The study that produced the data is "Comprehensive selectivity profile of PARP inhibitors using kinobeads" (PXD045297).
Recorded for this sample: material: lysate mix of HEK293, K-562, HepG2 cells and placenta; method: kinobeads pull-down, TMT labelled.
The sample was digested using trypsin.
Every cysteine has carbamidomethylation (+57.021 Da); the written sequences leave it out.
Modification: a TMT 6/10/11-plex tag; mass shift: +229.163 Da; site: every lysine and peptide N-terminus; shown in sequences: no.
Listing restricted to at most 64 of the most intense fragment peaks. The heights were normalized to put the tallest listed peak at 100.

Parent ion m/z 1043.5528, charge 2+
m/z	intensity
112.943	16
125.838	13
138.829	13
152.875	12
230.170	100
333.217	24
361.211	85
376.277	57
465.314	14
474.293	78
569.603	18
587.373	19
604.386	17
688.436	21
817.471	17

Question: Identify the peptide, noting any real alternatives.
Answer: MIITEYMENGALDK
P(correct): 0.99

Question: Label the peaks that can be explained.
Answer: 230.170 is cleaved tag; 361.211 is b1; 474.293 is b2; 376.277 is y1; 333.217 is a1; 688.436 is b4; 587.373 is b3; 604.386 is y3; 817.471 is b5

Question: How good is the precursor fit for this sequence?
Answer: A theoretical m/z of 1043.5519 puts the error at +0.9 ppm.

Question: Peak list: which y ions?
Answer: y1 and y3.

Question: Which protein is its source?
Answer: Ephrin type-A receptor 2 (EPHA2, P29317), residues 689 to 702.